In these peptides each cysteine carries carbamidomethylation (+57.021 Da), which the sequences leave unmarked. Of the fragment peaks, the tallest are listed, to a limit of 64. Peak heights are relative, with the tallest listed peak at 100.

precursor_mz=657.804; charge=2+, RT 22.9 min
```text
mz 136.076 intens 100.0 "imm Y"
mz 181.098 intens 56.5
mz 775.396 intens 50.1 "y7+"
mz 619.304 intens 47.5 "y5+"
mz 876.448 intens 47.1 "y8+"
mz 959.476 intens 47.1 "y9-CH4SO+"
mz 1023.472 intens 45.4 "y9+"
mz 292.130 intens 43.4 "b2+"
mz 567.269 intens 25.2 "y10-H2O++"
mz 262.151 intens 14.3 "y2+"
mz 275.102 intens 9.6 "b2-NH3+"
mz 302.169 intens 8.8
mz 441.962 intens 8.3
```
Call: YQM[+15.9949]TGVEEVSR (very strong)
Mods: oxidation on M3; Molecular formula: C54H87N15O21S; Explained intensity: 85%; Backbone bonds with an ion: 5 of 10; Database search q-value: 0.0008; From protein: Disintegrin and metalloproteinase domain-containing protein 10 (ADAM10, A0A8C0TYF2); Precursor neutral mass: 1313.593 Da; Stretches of unproven order: Y1-Q2, G5-V6, E7-V9, S10-R11

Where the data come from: Organism of origin: Canis lupus familiaris. The sample: strain: MDCK; material: small extracellular vesicles (100,000 g pellet) from conditioned medium; medium: culture medium without fetal bovine serum. Cleaved with trypsin. Acquisition instrument: Q Exactive.